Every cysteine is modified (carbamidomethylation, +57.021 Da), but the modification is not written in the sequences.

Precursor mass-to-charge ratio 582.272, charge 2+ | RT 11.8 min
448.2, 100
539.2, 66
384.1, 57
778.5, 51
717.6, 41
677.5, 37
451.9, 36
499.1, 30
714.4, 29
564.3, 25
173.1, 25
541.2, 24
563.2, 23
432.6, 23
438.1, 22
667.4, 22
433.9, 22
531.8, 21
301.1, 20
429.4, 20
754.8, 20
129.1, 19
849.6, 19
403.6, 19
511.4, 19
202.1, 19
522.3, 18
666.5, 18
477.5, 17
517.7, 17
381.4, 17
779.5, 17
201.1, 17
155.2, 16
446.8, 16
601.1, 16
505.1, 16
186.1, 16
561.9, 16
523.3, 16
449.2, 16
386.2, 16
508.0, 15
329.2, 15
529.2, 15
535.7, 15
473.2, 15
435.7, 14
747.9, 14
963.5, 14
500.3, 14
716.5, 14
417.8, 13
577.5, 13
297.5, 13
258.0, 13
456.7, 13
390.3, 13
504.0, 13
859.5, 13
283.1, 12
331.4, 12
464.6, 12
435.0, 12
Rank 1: LSNATNDPGM(+15.99)K (confidence 99%)
Chemical formula: C46H78N14O19S
Monoisotopic mass: 1162.5288 Da
Cleavages seen: 6 of 10
Precursor neutral mass: 1162.529 Da
Order taken from the database: L1-S2, P8-K11
Labelled peaks: 448.2 is y4 | 778.5 is y7 | 677.5 is y6 | 173.1 is a2 | 563.2 is y5 | 129.1 is y1-18 | 849.6 is y8 | 779.5 is y7 M+1 | 201.1 is b2 | 449.2 is y4 M+1 | 386.2 is b4 | 963.5 is y9 | 716.5 is b7

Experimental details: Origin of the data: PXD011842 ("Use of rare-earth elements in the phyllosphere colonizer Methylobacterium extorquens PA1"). The sample analysed here came from Methylorubrum extorquens PA1. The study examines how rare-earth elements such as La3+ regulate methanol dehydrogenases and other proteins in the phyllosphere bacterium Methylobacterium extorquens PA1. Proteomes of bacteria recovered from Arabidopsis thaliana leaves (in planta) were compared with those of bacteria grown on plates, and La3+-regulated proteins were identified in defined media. Recorded for this sample: strain: PA1; material: bacterial cells; setting: in planta (Arabidopsis thaliana phyllosphere). Digestion of the proteins employed trypsin. Instrument: Orbitrap Fusion (fragmentation by HCD). Low-resolution MS/MS; allow 0.5 m/z on fragment masses.